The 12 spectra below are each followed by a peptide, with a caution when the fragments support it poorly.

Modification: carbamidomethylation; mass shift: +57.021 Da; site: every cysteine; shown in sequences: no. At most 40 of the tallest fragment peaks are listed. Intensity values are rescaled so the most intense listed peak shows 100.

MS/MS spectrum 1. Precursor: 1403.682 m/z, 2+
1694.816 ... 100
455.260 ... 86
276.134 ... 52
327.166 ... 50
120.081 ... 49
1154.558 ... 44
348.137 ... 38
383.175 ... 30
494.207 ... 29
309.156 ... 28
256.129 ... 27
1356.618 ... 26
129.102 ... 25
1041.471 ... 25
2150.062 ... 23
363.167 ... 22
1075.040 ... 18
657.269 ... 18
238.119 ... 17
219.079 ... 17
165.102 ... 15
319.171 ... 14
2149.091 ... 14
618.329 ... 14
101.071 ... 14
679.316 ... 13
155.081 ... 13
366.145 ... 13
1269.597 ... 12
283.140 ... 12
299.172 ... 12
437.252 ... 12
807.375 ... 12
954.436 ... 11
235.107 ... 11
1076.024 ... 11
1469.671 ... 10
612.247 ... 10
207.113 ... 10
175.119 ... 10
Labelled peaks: y1 175.119 | y3 319.171 | y6 679.316 | y7 807.375 | y8 954.436 | y9 1041.471 | y10 1154.558 | y11 1269.597 | y12 1356.618 | y15 1694.816 | y20 2149.091 | y20^2 1075.040 | b2 219.079 | b3 366.145 | b4 494.207 | b5 657.269 | b3-H2O 348.137 | internal PG 155.081 | internal SF-CO 207.113 | internal SF 235.107 | internal PGT-H2O 238.119 | internal PGT 256.129 | internal FQ 276.134 | internal PGTA 327.166 | internal SFQ 363.167 | internal PGTAK 455.260 | imm Q 101.071 | imm F 120.081
Sequence: MSFQYPGTAKPQISDISFQCSLGSR selected as M+1
Estimated probability: 0.99
Could also be: none

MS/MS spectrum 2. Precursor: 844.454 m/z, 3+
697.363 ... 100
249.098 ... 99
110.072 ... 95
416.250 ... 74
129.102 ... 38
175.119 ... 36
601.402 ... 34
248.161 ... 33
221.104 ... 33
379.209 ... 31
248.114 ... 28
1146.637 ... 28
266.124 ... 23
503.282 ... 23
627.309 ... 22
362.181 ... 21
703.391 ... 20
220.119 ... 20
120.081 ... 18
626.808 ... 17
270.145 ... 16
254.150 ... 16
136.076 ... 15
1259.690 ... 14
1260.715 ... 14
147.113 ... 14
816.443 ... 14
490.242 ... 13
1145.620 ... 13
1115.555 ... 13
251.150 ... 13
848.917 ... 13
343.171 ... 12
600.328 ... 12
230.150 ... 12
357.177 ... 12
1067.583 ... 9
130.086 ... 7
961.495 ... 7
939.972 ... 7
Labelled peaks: y1 147.113 | y2 248.161 | y4 416.250 | y5 503.282 | y12 1146.637 | b2 266.124 | b3 379.209 | y1-H2O 129.102 | y1-NH3 130.086 | y2-H2O 230.150 | b2-H2O 248.114 | b2-NH3 249.098 | b3-NH3 362.181 | b4-NH3 490.242 | b10-H2O 1115.555 | b11-H2O^2 626.808 | b11-NH3^2 627.309 | b16-NH3^2 848.917 | internal HL 251.150 | internal PAT 270.145 | internal SPAT 357.177 | imm H 110.072
Sequence: QHLQTSSLTHHLSTAALSLSPATK selected as M+2
Estimated probability: 0.90
Could also be: none

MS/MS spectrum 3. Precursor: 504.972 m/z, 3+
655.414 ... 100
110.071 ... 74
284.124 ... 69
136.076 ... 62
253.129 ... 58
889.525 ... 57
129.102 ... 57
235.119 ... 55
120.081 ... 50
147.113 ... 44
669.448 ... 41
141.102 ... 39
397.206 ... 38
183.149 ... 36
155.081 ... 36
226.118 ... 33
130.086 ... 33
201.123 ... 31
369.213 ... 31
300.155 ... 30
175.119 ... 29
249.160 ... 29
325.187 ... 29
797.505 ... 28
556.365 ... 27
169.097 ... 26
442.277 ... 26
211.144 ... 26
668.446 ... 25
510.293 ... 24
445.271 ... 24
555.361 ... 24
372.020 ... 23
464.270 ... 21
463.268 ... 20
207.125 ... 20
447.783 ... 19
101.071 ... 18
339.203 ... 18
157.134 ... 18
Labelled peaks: y1 147.113 | y4 445.271 | y6 655.414 | y8 889.525 | b2 211.144 | b4 397.206 | b5 510.293 | y1-H2O 129.102 | y1-NH3 130.086 | y2-NH3 201.123 | a2 183.149 | a4 369.213 | internal PAD 284.124 | internal ADI 300.155 | internal PLN 325.187 | imm H 110.071
Sequence: IPADILPHPLNLAK selected as M+1
Estimated probability: 0.99
Could also be: none

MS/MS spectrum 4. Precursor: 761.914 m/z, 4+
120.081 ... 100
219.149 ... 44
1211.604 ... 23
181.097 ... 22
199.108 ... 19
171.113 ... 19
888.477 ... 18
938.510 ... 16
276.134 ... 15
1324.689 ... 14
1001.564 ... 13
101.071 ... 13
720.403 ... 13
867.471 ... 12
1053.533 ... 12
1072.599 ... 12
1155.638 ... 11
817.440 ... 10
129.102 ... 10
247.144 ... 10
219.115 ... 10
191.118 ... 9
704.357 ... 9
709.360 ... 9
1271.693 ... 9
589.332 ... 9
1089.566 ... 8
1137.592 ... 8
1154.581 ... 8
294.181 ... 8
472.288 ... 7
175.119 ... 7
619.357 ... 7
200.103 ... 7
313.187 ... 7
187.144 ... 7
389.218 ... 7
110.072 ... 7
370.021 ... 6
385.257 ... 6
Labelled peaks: y5 589.332 | y6 704.357 | y7 817.440 | y8 888.477 | y9 1001.564 | y10 1072.599 | y12 1271.693 | b2 247.144 | y1-H2O 129.102 | a2 219.149 | internal AQ 200.103 | internal FQ 276.134 | internal QLA 313.187 | internal LFQ 389.218 | imm Q 101.071 | imm H 110.072 | imm F 120.081
Sequence: VFGEQTVHSATLLFQLAQALALDQDAKK selected as M+2
Estimated probability: 0.85
Could also be: none

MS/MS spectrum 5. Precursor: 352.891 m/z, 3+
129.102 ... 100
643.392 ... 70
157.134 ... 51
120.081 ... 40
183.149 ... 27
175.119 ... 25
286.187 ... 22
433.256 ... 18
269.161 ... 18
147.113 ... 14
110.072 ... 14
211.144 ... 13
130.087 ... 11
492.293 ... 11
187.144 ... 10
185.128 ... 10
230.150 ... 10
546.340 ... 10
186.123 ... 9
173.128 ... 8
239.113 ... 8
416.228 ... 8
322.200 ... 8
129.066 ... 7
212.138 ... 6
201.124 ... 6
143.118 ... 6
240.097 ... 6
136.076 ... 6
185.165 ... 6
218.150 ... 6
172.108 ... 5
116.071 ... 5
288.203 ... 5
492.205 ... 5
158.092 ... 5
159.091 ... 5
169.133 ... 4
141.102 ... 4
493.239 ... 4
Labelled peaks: y2 286.187 | y3 433.256 | y4 546.340 | y5 643.392 | y5^2 322.200 | b2 185.128 | y1-NH3 172.108 | y2-NH3 269.161 | y3-NH3 416.228 | a2 157.134 | internal PI-CO 183.149 | internal PI 211.144 | internal TK-H2O 212.138 | internal TK 230.150 | imm F 120.081
Sequence: AITKPIFPR(+14.02)
Estimated probability: 0.55
Could also be: none

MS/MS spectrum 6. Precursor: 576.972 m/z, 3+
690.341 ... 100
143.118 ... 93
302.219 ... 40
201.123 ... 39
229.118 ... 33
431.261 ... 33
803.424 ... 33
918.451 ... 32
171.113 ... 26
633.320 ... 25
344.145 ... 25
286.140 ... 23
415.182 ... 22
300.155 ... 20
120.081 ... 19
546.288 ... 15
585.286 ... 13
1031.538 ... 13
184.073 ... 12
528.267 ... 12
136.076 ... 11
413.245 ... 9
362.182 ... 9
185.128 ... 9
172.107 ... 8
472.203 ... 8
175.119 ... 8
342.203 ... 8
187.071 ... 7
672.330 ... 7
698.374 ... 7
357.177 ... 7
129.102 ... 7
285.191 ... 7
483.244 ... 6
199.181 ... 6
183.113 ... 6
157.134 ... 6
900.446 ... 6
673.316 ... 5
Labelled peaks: y1 175.119 | y3 431.261 | y4 546.288 | y5 633.320 | y6 690.341 | y7 803.424 | y8 918.451 | y9 1031.538 | b2 171.113 | b3 286.140 | b6 585.286 | b7 698.374 | y6-H2O 672.330 | y6-NH3 673.316 | y8-H2O 900.446 | a2 143.118 | internal AL-CO 157.134 | internal AL 185.128 | internal DA 187.071 | internal ID-CO 201.123 | internal ID 229.118 | internal LDA 300.155 | internal IDL 342.203 | internal DLD 344.145 | internal DLDA 415.182
Sequence: GIDLDALLDLGSDE(+14.02)LR
Estimated probability: 0.55
Could also be: GIDLDALLDLGSDELR(+14.02) - 0.30
These differ only in where the modification sits.

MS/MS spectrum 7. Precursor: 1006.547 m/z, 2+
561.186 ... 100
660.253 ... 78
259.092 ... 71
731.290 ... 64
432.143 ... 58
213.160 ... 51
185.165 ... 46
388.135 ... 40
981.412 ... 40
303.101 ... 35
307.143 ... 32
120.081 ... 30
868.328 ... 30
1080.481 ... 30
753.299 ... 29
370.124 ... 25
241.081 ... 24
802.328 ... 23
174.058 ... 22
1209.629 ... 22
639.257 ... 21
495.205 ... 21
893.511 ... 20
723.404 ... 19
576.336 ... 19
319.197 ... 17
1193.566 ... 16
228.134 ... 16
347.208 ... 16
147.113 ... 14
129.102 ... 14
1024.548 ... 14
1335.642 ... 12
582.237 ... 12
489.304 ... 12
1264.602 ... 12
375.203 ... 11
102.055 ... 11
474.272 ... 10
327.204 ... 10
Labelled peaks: y1 147.113 | y3 319.197 | y5 489.304 | y6 576.336 | y7 723.404 | y9 893.511 | y10 1024.548 | y13 1209.629 | b2 213.160 | y1-H2O 129.102 | a2 185.165 | internal IGG 228.134 | internal VIGG 327.204 | internal IGGF 375.203 | imm F 120.081
Sequence: IVIGGFSQGGAMGLFSGLTAK selected as M+1
Estimated probability: 0.90
Could also be: none

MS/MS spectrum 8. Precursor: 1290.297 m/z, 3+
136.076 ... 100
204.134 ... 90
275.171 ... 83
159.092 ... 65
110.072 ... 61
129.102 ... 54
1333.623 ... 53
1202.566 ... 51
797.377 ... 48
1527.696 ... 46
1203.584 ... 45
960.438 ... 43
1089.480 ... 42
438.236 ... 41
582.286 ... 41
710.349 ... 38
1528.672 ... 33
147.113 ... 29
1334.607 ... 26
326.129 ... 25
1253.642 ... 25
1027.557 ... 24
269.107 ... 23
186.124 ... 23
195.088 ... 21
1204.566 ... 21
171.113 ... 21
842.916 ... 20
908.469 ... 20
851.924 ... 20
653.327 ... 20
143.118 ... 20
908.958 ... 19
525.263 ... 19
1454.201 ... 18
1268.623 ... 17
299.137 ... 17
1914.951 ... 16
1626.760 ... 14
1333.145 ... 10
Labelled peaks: y1 147.113 | y2 204.134 | y3 275.171 | y4 438.236 | y5 525.263 | y6 582.286 | y7 653.327 | y8 710.349 | y9 797.377 | y10 960.438 | y11 1089.480 | y12 1202.566 | y13 1333.623 | y15 1527.696 | y16 1626.760 | b2 171.113 | b10 1027.557 | b12 1253.642 | b17^2 851.924 | b18^2 908.469 | b25^2 1333.145 | b27^2 1454.201 | y1-H2O 129.102 | y2-H2O 186.124 | b17-H2O^2 842.916 | a2 143.118 | internal GH 195.088 | internal HM 269.107 | internal GHM 326.129 | imm H 110.072 | imm Y 136.076 | imm W 159.092
Sequence: GLSWGGSLIRPEATGYGLVYYVGHMLEYSGAGSYAGK selected as M+2
Estimated probability: 0.99
Could also be: none

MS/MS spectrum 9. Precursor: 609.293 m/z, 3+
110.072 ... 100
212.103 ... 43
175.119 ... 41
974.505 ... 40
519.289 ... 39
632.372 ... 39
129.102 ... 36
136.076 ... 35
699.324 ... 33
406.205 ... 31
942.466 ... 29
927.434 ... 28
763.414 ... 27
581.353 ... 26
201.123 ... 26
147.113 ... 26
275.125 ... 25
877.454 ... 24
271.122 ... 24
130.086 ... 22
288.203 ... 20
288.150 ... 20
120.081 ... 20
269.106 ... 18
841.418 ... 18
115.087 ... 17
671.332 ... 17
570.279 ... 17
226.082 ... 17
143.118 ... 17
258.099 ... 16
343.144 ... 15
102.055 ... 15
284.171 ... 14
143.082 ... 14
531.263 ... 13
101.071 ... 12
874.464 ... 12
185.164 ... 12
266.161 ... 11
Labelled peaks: y1 147.113 | y2 284.171 | b2 288.150 | b5 570.279 | b6 699.324 | b8 927.434 | y1-H2O 129.102 | y1-NH3 130.086 | y2-H2O 266.161 | b2-NH3 271.122 | a6 671.332 | imm Q 101.071 | imm E 102.055 | imm H 110.072
Sequence: MRPGQEIDLTMHMHK selected as M+2
Estimated probability: 0.90
Could also be: none

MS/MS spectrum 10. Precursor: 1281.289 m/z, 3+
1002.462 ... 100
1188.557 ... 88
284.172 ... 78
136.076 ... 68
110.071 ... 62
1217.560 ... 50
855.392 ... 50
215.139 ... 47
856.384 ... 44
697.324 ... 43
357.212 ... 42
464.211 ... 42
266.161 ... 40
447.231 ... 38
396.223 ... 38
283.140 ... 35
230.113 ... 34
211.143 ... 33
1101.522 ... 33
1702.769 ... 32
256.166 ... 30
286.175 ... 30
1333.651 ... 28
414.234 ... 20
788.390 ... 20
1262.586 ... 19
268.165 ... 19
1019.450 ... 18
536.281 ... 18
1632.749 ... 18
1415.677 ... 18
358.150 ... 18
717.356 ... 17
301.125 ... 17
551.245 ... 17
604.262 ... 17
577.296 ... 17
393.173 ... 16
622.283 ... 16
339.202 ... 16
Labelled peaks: y2 284.172 | y3 447.231 | y5 697.324 | y7 855.392 | y8 1002.462 | y9 1101.522 | y10 1188.557 | y12 1415.677 | y15 1702.769 | b3 256.166 | b4 357.212 | b5 414.234 | b6 577.296 | b13 1262.586 | b14 1333.651 | y2-H2O 266.161 | b4-H2O 339.202 | b5-H2O 396.223 | b8-H2O 717.356 | b9-H2O 788.390 | internal IT 215.139 | internal SAA 230.113 | internal AIT-H2O 268.165 | internal AIT 286.175 | internal YH 301.125 | internal GYH 358.150 | internal YSAA 393.173 | imm H 110.071 | imm Y 136.076
Sequence: AAITGYSAAVGYHAPTYSAAITATDNLSVFSASYYHK selected as M+2
Estimated probability: 0.80
Could also be: AAITGYSAAVGYHAPTYSAAITATDN(+0.98)LSVFSASYYHK selected as M+1 - 0.10
Either deamidation, or the instrument picked a heavier isotope.

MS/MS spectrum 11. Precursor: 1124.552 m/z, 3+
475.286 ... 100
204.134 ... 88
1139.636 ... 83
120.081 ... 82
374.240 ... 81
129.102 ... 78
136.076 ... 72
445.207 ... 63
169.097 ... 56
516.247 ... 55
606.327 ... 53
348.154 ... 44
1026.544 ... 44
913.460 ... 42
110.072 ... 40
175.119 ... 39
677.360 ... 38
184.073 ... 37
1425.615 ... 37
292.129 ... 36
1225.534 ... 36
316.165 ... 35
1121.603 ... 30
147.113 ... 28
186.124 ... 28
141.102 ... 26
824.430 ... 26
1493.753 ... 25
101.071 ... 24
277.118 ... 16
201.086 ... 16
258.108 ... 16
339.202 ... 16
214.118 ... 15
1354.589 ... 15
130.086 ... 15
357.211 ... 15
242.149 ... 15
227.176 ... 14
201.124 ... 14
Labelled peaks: y1 147.113 | y2 204.134 | y4 374.240 | y5 475.286 | y6 606.327 | y7 677.360 | y8 824.430 | y12 1225.534 | y13 1354.589 | y14 1425.615 | b9 913.460 | b10 1026.544 | b11 1139.636 | y1-H2O 129.102 | y1-NH3 130.086 | y2-H2O 186.124 | y4-NH3 357.211 | internal PA-CO 141.102 | internal PA 169.097 | internal EA 201.086 | internal NV 214.118 | internal LL 227.176 | internal QE 258.108 | internal FE 277.118 | internal YQ 292.129 | internal PAF 316.165 | internal AFE 348.154 | internal PAFE 445.207 | internal PAFEA 516.247 | imm Q 101.071 | imm F 120.081 | imm Y 136.076
Sequence: AKQENVSGVLLPAFEAYQAEGNDDFAMTGLGK selected as M+1
Estimated probability: 0.90
Could also be: none

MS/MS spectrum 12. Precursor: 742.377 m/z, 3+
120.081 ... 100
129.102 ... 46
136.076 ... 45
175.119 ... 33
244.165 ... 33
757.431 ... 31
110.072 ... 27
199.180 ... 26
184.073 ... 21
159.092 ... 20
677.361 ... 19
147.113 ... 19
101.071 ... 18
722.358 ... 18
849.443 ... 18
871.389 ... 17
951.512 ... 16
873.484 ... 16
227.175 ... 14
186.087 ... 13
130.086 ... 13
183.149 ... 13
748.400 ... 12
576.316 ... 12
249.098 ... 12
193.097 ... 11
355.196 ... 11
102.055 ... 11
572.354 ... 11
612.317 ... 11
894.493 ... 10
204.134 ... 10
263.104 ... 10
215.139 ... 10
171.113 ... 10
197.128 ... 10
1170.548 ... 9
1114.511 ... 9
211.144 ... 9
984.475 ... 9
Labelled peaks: y1 147.113 | y2 244.165 | y5 576.316 | y6 677.361 | y7 748.400 | y8 849.443 | b2 263.104 | b7 871.389 | b10 1114.511 | y1-H2O 129.102 | y1-NH3 130.086 | y3-NH3 355.196 | imm Q 101.071 | imm E 102.055 | imm H 110.072 | imm F 120.081
Sequence: FDEITHQVSGFLTATGFQPK selected as M+2
Estimated probability: 0.90
Could also be: none

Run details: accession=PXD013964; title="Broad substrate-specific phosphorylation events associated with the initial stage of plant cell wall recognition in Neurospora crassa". Species sampled: Neurospora crassa. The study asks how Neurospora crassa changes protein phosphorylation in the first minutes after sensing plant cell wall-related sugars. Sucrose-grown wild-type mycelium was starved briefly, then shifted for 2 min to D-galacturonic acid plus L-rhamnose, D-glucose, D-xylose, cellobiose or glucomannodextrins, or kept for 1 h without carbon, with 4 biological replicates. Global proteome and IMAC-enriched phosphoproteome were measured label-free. Experimental condition: strain: FGSC 2489; genotype: wild type; medium: Vogel's salts, pre-grown on 2% sucrose; treatment: glucomannodextrins; dose: 2 mM; time: 2 minute. Digest: trypsin. Mass spectrometer used: Q Exactive.